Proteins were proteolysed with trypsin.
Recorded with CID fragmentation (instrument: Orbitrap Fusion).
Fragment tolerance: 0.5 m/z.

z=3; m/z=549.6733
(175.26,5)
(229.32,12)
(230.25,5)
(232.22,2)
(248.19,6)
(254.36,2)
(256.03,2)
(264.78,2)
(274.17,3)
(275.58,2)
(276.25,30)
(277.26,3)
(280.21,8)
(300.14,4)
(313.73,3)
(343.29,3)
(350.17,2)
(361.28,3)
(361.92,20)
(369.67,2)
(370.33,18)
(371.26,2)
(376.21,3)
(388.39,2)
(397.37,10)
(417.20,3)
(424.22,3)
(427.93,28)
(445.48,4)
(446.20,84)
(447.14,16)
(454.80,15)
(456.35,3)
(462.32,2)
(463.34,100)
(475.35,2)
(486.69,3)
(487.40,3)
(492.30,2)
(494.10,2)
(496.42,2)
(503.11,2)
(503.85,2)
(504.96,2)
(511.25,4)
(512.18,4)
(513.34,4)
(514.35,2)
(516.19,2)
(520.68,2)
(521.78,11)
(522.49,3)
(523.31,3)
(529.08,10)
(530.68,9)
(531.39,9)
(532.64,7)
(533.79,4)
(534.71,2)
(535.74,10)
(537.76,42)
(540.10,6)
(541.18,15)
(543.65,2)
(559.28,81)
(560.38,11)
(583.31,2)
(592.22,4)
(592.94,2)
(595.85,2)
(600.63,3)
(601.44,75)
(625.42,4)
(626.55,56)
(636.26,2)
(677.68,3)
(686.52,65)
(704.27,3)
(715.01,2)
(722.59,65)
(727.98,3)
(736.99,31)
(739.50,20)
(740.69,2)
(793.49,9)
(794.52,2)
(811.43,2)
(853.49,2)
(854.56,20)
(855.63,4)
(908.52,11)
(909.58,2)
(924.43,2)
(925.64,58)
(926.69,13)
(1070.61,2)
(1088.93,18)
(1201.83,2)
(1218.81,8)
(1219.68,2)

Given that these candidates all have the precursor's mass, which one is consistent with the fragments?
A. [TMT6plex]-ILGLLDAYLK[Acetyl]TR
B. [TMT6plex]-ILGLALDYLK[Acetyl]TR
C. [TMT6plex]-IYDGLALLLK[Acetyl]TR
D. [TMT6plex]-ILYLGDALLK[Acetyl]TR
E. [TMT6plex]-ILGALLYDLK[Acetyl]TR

Chosen: A ([TMT6plex]-ILGLLDAYLK[Acetyl]TR).

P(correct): 0.99
Fragment assignments:
- 463.34: b(7)++
- 446.20: y(3)
- 559.28: y(4)
- 601.44: b(9)++
- 686.52: b(10)++
- 722.59: y(5)
- 925.64: b(7)
- 626.55: b(4)
- 736.99: b(11)++
- 276.25: y(2)
- 427.93: b(6)++
- 854.56: b(6)
- 739.50: b(5)
- 361.92: y(5)++
- 370.33: b(5)++
- 1088.93: b(8)
- 447.14: y(3) isotope
- 454.80: y(7)++
- 926.69: b(7) isotope
- 560.38: y(4) isotope
- 908.52: y(7)
- 397.37: y(6)++
- 793.49: y(6)
- 175.26: y(1)
- 511.25: y(8)++
- 855.63: b(6) isotope
- 343.29: b(1)
- 456.35: b(2)
- 909.58: y(7) isotope
- 740.69: b(5) isotope
- 794.52: y(6) isotope